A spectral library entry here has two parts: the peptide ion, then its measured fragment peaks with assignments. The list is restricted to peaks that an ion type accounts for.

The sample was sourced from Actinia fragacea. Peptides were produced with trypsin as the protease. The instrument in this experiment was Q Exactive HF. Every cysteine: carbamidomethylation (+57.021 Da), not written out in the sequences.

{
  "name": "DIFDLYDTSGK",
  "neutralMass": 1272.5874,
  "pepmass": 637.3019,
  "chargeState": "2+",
  "ms2": [[120.081, 555, "immonium F"], [129.102, 90, "y(1)-H2O"], [130.086, 44, "y(1)-NH3"], [136.075, 171, "immonium Y"], [147.113, 69, "y(1)"], [201.123, 999, "a(2)"], [204.134, 73, "y(2)"], [229.118, 333, "b(2)"], [263.102, 107, "internal-FD"], [291.165, 97, "y(3)"], [376.187, 75, "b(3)"], [392.213, 120, "y(4)"], [491.214, 41, "b(4)"], [507.238, 114, "y(5)"], [670.301, 225, "y(6)"], [783.383, 139, "y(7)"], [898.414, 216, "y(8)"], [1045.479, 310, "y(9)"]]
}
P(correct): 99%

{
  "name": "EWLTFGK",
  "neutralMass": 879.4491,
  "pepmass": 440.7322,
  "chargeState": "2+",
  "ms2": [[102.055, 103, "a(1)"], [120.081, 354, "immonium F"], [129.102, 327, "y(1)-H2O"], [130.086, 156, "y(1)-NH3"], [147.112, 345, "y(1)"], [159.091, 199, "immonium W"], [186.123, 187, "y(2)-H2O"], [187.107, 41, "y(2)-NH3"], [187.143, 119, "internal-LT-CO"], [197.128, 125, "internal-LT-H2O"], [204.134, 999, "y(2)"], [215.138, 201, "internal-LT"], [221.128, 170, "internal-TF-CO"], [231.112, 35, "internal-TF-H2O"], [249.123, 104, "internal-TF"], [288.133, 254, "a(2)"], [298.118, 300, "b(2)-H2O"], [306.143, 45, "internal-TFG"], [316.128, 59, "b(2)"], [333.191, 38, "y(3)-H2O"], [351.201, 846, "y(3)"], [367.695, 38, "y(6)-NH3++"], [411.200, 64, "b(3)-H2O"], [452.249, 949, "y(4)"], [512.247, 61, "b(4)-H2O"], [547.322, 140, "y(5)-H2O"], [565.332, 767, "y(5)"], [751.410, 46, "y(6)"]]
}
P(correct): 99%

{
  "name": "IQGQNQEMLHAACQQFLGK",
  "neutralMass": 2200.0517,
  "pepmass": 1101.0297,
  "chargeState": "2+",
  "ms2": [[129.102, 180, "y(1)-H2O"], [204.134, 551, "y(2)"], [242.149, 431, "b(2)"], [299.171, 227, "b(3)"], [317.218, 332, "y(3)"], [464.285, 413, "y(4)"], [592.340, 215, "y(5)"], [652.297, 182, "b(6)-NH3"], [880.430, 408, "y(7)"], [912.391, 244, "b(8)-NH3"], [942.928, 246, "b(16)++"], [951.464, 550, "y(8)"], [980.460, 404, "y(17)++"], [980.955, 634, "y(17)++ M+1"], [1022.508, 850, "y(9)"], [1035.979, 334, "y(18)-NH3++"], [1092.517, 652, "p-NH3++"], [1159.560, 999, "y(10)"], [1179.548, 415, "b(10)"], [1272.642, 452, "y(11)"], [1321.620, 362, "b(12)"], [1403.691, 386, "y(12)"], [1532.731, 259, "y(13)"], [1660.802, 227, "y(14)"]]
}
P(correct): 99%

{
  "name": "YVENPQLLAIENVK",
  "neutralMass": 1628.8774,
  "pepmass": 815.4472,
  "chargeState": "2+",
  "ms2": [[129.102, 123, "y(1)-H2O"], [136.075, 858, "immonium Y"], [147.112, 106, "y(1)"], [201.123, 81, "internal-VE-CO"], [226.118, 214, "internal-PQ"], [229.118, 133, "internal-VE"], [235.143, 999, "a(2)"], [244.093, 105, "internal-EN"], [263.138, 545, "b(2)"], [339.202, 150, "internal-PQL"], [343.160, 85, "internal-VEN"], [360.223, 88, "y(3)"], [392.181, 178, "b(3)"], [489.265, 188, "y(4)"], [506.225, 77, "b(4)"], [523.323, 76, "internal-PQLLA"], [562.834, 341, "y(10)++"], [602.352, 319, "y(5)"], [673.385, 314, "y(6)"], [786.469, 397, "y(7)"], [899.550, 297, "y(8)"], [1027.615, 93, "y(9)"], [1124.669, 923, "y(10)"], [1238.705, 242, "y(11)"], [1350.711, 76, "y(12)-NH3"], [1367.756, 281, "y(12)"]]
}
P(correct): 99%